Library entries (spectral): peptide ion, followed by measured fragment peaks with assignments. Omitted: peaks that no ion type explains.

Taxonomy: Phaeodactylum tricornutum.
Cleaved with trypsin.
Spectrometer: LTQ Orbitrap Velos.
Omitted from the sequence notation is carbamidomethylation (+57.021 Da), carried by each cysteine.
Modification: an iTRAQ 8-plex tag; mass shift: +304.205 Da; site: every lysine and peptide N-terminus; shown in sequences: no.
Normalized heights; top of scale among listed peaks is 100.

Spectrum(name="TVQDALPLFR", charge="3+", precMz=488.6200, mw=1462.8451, peakList=[(101.071, 6, "imm. Q"), (175.119, 2, "y1"), (228.134, 3, "VQ internal"), (244.092, 7, "QD internal"), (266.666, 23, "y4++"), (305.158, 1, "y2-NH3"), (305.210, 4, "tag ion"), (315.132, 2, "QDA internal"), (322.188, 2, "y2"), (343.162, 2, "VQD internal"), (406.258, 19, "b1"), (435.272, 4, "y3"), (471.265, 5, "y8-H2O++"), (477.327, 1, "a2"), (480.268, 2, "y8++"), (505.325, 23, "b2"), (515.302, 3, "y4-NH3"), (532.324, 100, "y4"), (616.352, 1, "b3-NH3"), (633.384, 5, "b3"), (645.408, 13, "y5"), (716.448, 8, "y6"), (748.409, 22, "b4"), (802.412, 3, "b5-NH3"), (819.448, 38, "b5"), (831.471, 20, "y7"), (915.507, 1, "b6-NH3"), (932.530, 6, "b6"), (942.504, 2, "y8-NH3"), (959.527, 6, "y8")])
Probability correct: 99%

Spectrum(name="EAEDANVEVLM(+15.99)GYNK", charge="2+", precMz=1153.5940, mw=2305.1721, peakList=[(136.075, 9, "imm. Y"), (301.115, 4, "DAN internal"), (318.145, 6, "LM(+15.99)G internal"), (406.256, 11, "a1"), (434.252, 100, "b1"), (451.314, 30, "y1"), (477.297, 7, "a2"), (505.289, 29, "b2"), (548.328, 4, "y2-NH3"), (565.358, 26, "y2"), (606.334, 13, "a3"), (634.331, 32, "b3"), (749.358, 72, "b4"), (785.443, 21, "y4"), (792.405, 8, "a5"), (820.396, 28, "b5"), (868.477, 14, "y5-CH4SO"), (906.443, 7, "a6"), (916.425, 7, "b6-H2O"), (934.439, 75, "b6"), (981.561, 15, "y6-CH4SO"), (1005.514, 12, "a7"), (1015.505, 4, "b7-H2O"), (1033.506, 39, "b7"), (1080.638, 7, "y7-CH4SO"), (1144.532, 5, "b8-H2O"), (1145.523, 7, "b8-NH3"), (1162.550, 66, "b8"), (1261.616, 33, "b9"), (1356.700, 4, "b10-H2O"), (1374.703, 8, "b10"), (1375.696, 8, "b10 isotope")])
Probability correct: 99%

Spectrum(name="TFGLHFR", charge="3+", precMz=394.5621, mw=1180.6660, peakList=[(110.071, 64, "imm. H"), (158.091, 5, "y1-NH3"), (175.119, 48, "y1"), (205.097, 4, "FG internal"), (230.126, 75, "y3++"), (251.148, 5, "LH internal"), (257.139, 7, "HF-CO internal"), (285.135, 8, "HF internal"), (286.668, 11, "y4++"), (305.159, 7, "y2-NH3"), (305.209, 12, "tag ion"), (308.171, 13, "GLH internal"), (315.179, 13, "y5++"), (322.187, 65, "y2"), (388.559, 4, "prec-H2O+++"), (388.714, 10, "y6++"), (406.257, 56, "b1"), (442.219, 19, "y3-NH3"), (455.242, 6, "FGLH internal"), (459.246, 100, "y3"), (525.331, 5, "a2"), (553.324, 11, "b2"), (572.329, 22, "y4"), (592.336, 10, "b3-H2O"), (610.346, 57, "b3"), (612.322, 9, "y5-NH3"), (629.350, 90, "y5"), (695.438, 8, "a4"), (723.429, 11, "b4"), (759.396, 4, "y6-NH3"), (776.418, 33, "y6")])
Probability correct: 99%

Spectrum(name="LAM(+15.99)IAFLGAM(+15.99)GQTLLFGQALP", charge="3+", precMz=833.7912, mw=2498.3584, peakList=[(333.157, 30, "FGQ internal"), (418.290, 18, "b1"), (489.329, 22, "b2"), (636.372, 27, "b3"), (749.446, 33, "b4"), (820.487, 59, "b5"), (967.556, 100, "b6"), (1080.642, 61, "b7"), (1137.645, 21, "b8"), (1208.695, 34, "b9"), (1355.753, 21, "b10")])
Probability correct: 99%